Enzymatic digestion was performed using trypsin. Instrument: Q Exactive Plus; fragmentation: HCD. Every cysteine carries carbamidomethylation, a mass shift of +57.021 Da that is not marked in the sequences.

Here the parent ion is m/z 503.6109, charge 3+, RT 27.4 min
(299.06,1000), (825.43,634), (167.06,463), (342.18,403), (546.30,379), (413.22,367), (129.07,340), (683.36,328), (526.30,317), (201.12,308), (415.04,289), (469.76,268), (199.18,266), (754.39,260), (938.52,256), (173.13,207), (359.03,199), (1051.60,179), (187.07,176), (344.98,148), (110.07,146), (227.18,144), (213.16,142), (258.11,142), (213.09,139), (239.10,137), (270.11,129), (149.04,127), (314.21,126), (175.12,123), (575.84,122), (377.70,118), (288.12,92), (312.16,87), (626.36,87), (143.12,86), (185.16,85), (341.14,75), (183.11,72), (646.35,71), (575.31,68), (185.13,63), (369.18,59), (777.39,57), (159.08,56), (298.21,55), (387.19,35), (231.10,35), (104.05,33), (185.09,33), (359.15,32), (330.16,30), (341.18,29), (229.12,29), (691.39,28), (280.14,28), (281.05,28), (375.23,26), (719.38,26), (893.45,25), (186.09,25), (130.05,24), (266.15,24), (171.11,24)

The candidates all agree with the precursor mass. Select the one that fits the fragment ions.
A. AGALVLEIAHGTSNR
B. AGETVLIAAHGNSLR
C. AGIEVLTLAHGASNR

The answer is B. Matched b and y ions: 3 for A, 19 for B and 5 for C.

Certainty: secure
Matched peaks: {"Imm-H": 110.07, "b2": 129.07, "int GE-CO": 159.08, "int TV-CO": 173.13, "y1": 175.12, "int TV-H2O": 183.11, "int IA": 185.13, "int VL-CO": 185.16, "int GE": 187.07, "int LI-CO": 199.18, "int TV": 201.12, "int ET-H2O": 213.09, "int VL": 213.16, "int LI": 227.18, "int ET": 231.10, "b3": 258.11, "int GET-H2O": 270.11, "int AAH": 280.14, "int GET": 288.12, "int LIA": 298.21, "int ETV-H2O": 312.16, "int TVL": 314.21, "int ETV": 330.16, "b4-H2O": 341.14, "y6++": 342.18, "b4": 359.15, "y3": 375.23, "y7++": 377.70, "int GETV": 387.19, "y8++": 413.22, "y9++": 469.76, "y10++": 526.30, "y5": 546.30, "y11++": 575.84, "y12++": 626.36, "y6": 683.36, "y14++": 719.38, "y7": 754.39, "y8": 825.43, "y9": 938.52, "y10": 1051.60}